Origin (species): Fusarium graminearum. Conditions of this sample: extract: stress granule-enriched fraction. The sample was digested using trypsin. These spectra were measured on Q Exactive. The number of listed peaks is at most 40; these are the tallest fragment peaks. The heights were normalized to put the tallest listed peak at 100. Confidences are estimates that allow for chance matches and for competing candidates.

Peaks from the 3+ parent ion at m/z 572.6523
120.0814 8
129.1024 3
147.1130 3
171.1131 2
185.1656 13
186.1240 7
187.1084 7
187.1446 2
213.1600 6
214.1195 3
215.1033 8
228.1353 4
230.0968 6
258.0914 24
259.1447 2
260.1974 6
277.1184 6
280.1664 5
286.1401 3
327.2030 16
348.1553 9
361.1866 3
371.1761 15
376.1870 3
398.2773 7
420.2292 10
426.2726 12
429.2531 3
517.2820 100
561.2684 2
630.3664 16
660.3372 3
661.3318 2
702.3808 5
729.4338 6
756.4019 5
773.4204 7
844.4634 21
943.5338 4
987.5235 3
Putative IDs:
1. VLNVFEAVDVIPC[Carbamidomethyl]IK (confident, 99%)
PTMs: carbamidomethylation on C13; Molecular formula: C79H130N18O22S; Calculated mass: 1714.9328 Da; Mass error: +1.3 ppm; Share of listed intensity explained: 95%; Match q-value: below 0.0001; Taxon: Gibberella zeae; Precursor neutral mass: 1714.935 Da
Ions assigned:
y4	517.28
internal PC[Carbamidomethyl]	258.09
y7	844.46
y5	630.37
b3	327.20
internal IPC[Carbamidomethyl]	371.18
a2	185.17
b4	426.27
y3	420.23
internal FEA	348.16
imm. F	120.08
internal VD	215.10
internal VD-CO	187.11
internal NV-CO	186.12
b7	773.42
a4	398.28
internal FE	277.12
b2	213.16
internal PC[Carbamidomethyl]-CO	230.10
y2	260.20
y6	729.43
b7-NH3	756.40
b6	702.38
internal LN	228.14
y8	943.53
internal NV	214.12
y1-H2O	129.10
internal AVD	286.14
internal NVF	361.19
y1	147.11
internal VFE	376.19
b9	987.52
y4 2+	259.14
internal AV	171.11